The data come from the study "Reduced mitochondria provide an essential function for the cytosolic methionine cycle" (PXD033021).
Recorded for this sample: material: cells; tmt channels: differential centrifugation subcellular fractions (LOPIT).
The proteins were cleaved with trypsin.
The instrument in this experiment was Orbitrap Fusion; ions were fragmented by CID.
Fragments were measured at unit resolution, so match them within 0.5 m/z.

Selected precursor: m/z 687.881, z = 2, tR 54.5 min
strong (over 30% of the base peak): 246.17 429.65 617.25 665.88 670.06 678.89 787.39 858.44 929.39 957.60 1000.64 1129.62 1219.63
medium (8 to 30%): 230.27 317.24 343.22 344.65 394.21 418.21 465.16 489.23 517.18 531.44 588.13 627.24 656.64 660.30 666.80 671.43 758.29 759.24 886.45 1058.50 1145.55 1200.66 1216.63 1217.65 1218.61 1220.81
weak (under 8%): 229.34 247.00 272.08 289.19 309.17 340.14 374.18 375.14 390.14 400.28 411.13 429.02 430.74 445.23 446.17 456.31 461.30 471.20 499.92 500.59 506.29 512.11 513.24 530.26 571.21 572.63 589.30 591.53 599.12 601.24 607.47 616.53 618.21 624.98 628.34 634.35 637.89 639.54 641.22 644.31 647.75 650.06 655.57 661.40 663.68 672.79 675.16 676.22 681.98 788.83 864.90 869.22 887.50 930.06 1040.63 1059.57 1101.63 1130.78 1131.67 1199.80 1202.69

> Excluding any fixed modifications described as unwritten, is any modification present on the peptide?
Yes, this peptide carries a TMT 6/10/11-plex tag on the N-terminus.

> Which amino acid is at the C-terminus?
Arginine, written R.

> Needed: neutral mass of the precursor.
Evaluating 2 × (m/z − 1.00728) gives 1373.747 Da.

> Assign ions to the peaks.
246.17 y2; 446.17 y4; 517.18 y5; 588.13 y6; 758.29 y8; 886.45 y9; 957.60 y10; 1058.50 y11; 317.24 b1; 418.21 b2; 489.23 b3; 617.25 b4; 787.39 b6; 858.44 b7; 929.39 b8; 1000.64 b9; 1129.62 b10; 1200.66 b11; 571.21 y6-NH3; 400.28 b2-H2O; 471.20 b3-H2O; 671.43 b5-NH3; 289.19 a1; 390.14 a2; 461.30 a3; 660.30 a5; 678.89 p-H2O^2; 618.21 b4 isotope; 759.24 y8 isotope; 887.50 y9 isotope; 1059.57 y11 isotope; 1130.78 b10 isotope

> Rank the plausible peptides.
(+229.16)-STAQAVAAAEAR
Confidence in the match: 0.99

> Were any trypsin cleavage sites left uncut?
Zero missed sites.

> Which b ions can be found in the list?
b1, b2, b3, b4, b6, b7, b8, b9, b10 and b11.